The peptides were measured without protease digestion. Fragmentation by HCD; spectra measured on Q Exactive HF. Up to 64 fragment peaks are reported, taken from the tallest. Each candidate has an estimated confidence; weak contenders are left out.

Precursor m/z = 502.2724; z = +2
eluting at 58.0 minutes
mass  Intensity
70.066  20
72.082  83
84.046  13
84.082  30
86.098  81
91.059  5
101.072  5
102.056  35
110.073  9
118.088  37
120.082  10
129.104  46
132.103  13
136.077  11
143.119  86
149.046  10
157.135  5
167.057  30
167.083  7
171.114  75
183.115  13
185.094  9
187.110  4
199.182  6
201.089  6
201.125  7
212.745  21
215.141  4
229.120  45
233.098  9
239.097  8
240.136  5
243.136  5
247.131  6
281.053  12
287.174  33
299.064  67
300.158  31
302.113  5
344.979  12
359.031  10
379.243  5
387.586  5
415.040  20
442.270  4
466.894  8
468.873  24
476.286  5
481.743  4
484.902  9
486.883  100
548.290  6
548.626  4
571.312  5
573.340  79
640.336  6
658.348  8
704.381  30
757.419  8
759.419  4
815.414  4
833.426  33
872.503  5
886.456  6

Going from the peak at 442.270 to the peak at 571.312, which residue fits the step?
The gap comes to 129.042. The residue that fits is glutamate (E), residue mass 129.043.

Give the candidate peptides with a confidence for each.
* KEALESVEV, 99%

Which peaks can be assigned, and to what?
Imm-V: 72.082
Imm-E-H2O: 84.046
Imm-K-NH3: 84.082
Imm-L/I: 86.098
Imm-E: 102.056
y(1): 118.088
y(2)-H2O: 229.120
b(2)-H2O: 240.136
y(2): 247.131
b(4): 442.270
b(5): 571.312
b(6)-H2O: 640.336
b(6): 658.348
b(7): 757.419
b(8): 886.456

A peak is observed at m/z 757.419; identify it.
mz=757.419; ion=b(7); description=the first 7 residues (KEALESV), charge 1+